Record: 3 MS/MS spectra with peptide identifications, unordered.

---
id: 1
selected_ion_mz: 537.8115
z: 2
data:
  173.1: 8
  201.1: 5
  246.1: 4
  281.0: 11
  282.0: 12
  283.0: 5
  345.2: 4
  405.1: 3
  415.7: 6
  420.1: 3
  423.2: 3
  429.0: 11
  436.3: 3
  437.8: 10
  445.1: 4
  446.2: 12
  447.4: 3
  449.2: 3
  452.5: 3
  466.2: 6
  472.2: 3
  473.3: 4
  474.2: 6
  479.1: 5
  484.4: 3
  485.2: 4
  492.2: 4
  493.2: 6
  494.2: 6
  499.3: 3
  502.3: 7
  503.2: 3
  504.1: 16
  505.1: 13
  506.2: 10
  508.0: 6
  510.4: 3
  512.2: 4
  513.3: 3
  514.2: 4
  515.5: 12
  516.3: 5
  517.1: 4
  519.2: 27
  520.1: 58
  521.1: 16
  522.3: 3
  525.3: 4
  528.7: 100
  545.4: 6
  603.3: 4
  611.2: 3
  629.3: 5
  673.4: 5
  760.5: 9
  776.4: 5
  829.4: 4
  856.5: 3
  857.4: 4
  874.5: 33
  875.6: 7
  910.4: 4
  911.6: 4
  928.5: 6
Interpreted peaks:
- a2, 173.1
- b2, 201.1
- y2, 246.1
- y3, 345.2
- y8-18^2, 429.0
- y8^2, 437.8
- y4, 446.2
- y4 isotope, 447.4
- a5, 502.3
- b5-18, 512.2
- parent-18^2, 528.7
- y5, 545.4
- b6-18, 611.2
- b6, 629.3
- y6, 673.4
- y7, 760.5
- b8, 829.4
- y8-18, 856.5
- y8, 874.5
- y8 isotope, 875.6
- b9-18, 910.4
- b9-17, 911.6
- b9, 928.5
Suggested sequence: SLNSQVTVVK - 99%
Explained intensity: 46%

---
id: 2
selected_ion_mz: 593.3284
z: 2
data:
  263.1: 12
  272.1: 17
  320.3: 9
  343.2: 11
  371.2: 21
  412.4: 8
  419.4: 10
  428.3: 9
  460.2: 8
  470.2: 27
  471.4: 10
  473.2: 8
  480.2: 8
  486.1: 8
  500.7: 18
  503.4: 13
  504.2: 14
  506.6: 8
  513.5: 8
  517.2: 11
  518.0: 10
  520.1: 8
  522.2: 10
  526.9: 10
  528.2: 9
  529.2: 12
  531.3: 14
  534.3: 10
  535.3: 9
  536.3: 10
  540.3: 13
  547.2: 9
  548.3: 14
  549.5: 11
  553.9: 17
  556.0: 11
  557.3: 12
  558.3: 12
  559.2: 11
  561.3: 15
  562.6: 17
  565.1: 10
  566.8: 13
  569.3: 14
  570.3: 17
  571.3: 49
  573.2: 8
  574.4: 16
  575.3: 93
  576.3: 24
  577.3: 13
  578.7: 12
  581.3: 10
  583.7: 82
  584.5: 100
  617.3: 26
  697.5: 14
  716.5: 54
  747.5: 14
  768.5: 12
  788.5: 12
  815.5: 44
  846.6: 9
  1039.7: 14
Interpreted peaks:
- b3, 272.1
- a4, 343.2
- b4, 371.2
- b5, 470.2
- b5 isotope, 471.4
- y4, 503.4
- y9-18^2, 506.6
- b6, 569.3
- parent-18^2, 584.5
- y5, 617.3
- y6, 716.5
- y7, 815.5
Suggested sequence: GVDVVVNNIEK - 95%
Explained intensity: 30%

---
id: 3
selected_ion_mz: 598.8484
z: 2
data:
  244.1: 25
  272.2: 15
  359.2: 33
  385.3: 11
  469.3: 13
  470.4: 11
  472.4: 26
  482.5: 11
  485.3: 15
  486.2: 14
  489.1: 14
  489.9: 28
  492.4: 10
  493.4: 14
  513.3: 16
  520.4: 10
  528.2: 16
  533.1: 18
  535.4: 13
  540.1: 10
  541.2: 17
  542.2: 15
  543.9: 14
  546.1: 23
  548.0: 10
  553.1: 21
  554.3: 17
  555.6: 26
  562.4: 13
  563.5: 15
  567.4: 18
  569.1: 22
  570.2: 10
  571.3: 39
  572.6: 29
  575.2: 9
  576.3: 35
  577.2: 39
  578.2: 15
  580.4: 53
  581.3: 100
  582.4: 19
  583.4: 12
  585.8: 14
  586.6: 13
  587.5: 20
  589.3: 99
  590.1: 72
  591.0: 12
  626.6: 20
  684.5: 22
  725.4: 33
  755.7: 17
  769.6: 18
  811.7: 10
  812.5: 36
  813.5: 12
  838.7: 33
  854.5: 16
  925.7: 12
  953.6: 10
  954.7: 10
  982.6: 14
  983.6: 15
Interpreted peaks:
- y2 or a3, 244.1
- b3, 272.2
- y3, 359.2
- b4, 385.3
- y4, 472.4
- b6, 513.3
- y11^2, 563.5
- y5, 571.3
- y6, 684.5
- b8, 725.4
- y8, 812.5
- y8 isotope, 813.5
- b9, 838.7
- y9, 925.7
- b10, 953.6
Suggested sequence: AAELGAIVIDPK - 99%
Explained intensity: 24%

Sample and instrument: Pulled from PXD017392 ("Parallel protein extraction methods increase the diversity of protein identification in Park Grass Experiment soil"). The peptides come from proteins digested with trypsin. Source instrument: LTQ Orbitrap. The fragment scans are low resolution (about ±0.5 m/z).